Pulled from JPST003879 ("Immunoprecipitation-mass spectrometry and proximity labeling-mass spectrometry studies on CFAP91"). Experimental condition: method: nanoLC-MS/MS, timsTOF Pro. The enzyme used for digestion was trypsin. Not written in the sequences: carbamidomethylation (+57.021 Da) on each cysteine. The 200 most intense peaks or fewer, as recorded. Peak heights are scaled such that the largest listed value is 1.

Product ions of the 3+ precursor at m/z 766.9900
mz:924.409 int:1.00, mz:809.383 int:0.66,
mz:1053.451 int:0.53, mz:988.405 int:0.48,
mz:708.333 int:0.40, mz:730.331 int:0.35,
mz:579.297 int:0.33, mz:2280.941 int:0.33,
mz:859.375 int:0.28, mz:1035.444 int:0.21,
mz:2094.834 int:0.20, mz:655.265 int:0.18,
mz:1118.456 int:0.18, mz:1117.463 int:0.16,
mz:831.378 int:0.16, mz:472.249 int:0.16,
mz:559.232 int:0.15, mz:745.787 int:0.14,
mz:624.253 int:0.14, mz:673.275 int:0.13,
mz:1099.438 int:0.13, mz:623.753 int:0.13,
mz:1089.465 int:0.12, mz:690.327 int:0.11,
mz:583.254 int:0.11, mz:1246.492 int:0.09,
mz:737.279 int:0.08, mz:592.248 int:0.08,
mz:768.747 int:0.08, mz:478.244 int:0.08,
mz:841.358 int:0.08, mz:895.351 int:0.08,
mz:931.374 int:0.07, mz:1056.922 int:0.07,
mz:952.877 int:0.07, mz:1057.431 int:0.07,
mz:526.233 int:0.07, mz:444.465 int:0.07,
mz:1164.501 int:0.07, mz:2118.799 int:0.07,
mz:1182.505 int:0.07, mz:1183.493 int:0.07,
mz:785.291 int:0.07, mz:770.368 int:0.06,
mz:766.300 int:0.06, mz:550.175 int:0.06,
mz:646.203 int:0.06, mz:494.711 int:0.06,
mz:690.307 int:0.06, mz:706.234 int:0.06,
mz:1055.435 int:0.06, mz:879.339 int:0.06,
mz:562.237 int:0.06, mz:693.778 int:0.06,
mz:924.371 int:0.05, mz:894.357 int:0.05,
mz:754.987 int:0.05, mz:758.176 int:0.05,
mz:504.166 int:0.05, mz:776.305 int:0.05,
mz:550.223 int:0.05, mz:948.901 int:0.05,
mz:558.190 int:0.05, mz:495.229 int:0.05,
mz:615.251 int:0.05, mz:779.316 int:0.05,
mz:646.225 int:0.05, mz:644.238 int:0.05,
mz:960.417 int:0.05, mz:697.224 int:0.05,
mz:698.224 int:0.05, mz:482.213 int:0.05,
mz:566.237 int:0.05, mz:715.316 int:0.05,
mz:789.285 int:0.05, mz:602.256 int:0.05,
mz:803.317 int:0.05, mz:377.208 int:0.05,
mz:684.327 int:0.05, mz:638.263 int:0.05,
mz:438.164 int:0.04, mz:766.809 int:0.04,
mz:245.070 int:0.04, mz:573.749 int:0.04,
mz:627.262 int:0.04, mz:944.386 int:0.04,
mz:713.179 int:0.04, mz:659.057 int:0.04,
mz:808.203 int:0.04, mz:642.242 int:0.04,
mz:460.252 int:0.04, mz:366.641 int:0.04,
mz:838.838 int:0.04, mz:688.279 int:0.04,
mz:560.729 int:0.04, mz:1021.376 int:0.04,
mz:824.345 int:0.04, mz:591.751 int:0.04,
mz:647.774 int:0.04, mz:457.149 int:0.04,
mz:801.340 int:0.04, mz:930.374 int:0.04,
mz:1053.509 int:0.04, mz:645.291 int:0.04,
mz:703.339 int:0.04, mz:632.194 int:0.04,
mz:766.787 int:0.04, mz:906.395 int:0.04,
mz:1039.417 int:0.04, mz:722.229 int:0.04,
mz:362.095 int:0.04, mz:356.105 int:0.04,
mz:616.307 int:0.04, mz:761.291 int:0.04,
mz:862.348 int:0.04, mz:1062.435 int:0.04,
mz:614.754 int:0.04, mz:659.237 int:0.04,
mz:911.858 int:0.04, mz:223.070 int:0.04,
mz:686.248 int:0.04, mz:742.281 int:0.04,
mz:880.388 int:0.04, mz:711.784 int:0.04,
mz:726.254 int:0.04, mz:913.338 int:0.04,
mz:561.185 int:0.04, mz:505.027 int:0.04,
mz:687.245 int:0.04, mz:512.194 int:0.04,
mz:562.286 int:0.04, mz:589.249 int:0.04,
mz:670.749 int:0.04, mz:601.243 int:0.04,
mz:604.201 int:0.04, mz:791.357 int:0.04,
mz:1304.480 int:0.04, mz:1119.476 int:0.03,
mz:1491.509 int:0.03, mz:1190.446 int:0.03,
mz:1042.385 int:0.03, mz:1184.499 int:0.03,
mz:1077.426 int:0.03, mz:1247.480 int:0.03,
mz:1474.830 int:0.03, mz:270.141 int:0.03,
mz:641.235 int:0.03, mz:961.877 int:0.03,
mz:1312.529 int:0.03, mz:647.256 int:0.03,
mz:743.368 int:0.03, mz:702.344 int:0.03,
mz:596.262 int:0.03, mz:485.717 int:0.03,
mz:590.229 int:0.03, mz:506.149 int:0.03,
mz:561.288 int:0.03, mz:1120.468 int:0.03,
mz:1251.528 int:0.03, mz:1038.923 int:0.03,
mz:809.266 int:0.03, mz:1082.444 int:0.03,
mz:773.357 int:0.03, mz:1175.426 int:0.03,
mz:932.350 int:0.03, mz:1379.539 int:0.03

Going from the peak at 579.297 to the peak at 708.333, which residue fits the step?
Subtraction gives 129.036, which matches the residue mass of glutamate (E) (129.043).

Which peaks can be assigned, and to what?
924.41 -> y8 | 809.38 -> y7 | 1053.45 -> y9 | 988.41 -> b8 | 708.33 -> y6 | 730.33 -> b6 | 579.30 -> y5 | 859.38 -> b7 | 1035.44 -> y9-H2O | 2094.83 -> y17-H2O | 1117.46 -> b9 | 831.38 -> a7 | 472.25 -> b4 | 559.23 -> b9++ | 745.79 -> b12++ | 624.25 -> b10++ isotope | 1099.44 -> b9-H2O | 623.75 -> b10++ | 1089.47 -> a9 | 690.33 -> y6-H2O | 1246.49 -> b10 | 737.28 -> b12-NH3++ | 478.24 -> y4 | 841.36 -> b7-H2O | 1056.92 -> y17++ | 952.88 -> b16-H2O++ | 1057.43 -> y17++ isotope | 1182.51 -> y10 | 494.71 -> b8++ | 776.31 -> y13-H2O++ | 550.22 -> b9-H2O++ | 615.25 -> b10-H2O++ isotope | 960.42 -> a8 | 688.28 -> b11++ | 591.75 -> y10++ | 906.40 -> y8-H2O | 614.75 -> b10-H2O++ | 711.78 -> y12-H2O++ | 961.88 -> b16++ | 647.26 -> y11-H2O++ | 561.29 -> y5-H2O

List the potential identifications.
SVEREEEEEEEDTETTETK
Probability correct: 0.99
Other candidates: none

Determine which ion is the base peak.
At m/z 924.409 the ion is y8, which denotes the last 8 residues (DTETTETK), charge 1+.